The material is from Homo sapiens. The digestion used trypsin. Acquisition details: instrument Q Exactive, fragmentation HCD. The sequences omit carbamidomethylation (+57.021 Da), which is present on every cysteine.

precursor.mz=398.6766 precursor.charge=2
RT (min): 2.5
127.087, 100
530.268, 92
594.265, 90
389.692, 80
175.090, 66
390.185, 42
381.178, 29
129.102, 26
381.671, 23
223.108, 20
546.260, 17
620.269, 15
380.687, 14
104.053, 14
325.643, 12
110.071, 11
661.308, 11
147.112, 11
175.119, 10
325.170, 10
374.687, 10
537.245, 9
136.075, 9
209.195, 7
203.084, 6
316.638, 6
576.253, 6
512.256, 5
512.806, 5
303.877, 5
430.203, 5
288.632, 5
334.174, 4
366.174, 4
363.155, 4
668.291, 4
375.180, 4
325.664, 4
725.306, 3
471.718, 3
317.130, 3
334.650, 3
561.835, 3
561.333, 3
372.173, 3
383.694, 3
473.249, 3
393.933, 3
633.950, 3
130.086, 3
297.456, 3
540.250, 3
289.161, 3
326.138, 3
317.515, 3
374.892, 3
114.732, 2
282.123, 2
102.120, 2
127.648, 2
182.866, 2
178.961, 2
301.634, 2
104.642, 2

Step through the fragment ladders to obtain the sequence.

Precursor m/z 398.6766 at 2+ works out to 795.339 Da neutral mass.

y series, C-terminal end first, starting from the mass of water plus a proton (19.018):
y1 175.119: +156.101 = R
y2 289.161: +114.042 = N
y4 537.245: +248.084 = a gap that could be M(+15.99) + T
y5 594.265: +57.020 = G
y6 725.306: +131.041 = M
Going from the last y ion to the whole peptide (MH+): 71.04 = A

These steps get as far as AMG(248.084 Da)NR, leaving the gaps open.

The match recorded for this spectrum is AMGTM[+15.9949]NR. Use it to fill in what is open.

The gap of 248.084 is TM[+15.9949], calculated 248.083.
The peptide's calculated mass is 795.337 Da.

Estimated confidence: 99%
Fragment annotation: 175.119 = y1 | 289.161 = y2 | 537.245 = y4 | 594.265 = y5 | 725.306 = y6 | 363.155 = y6(2+) | 203.084 = b2 | 473.249 = y4-64 | 530.268 = y5-64 | 576.253 = y5-18 | 288.632 = y5-18(2+) | 661.308 = y6-64 | 175.090 = a2 | 104.053 = imm. M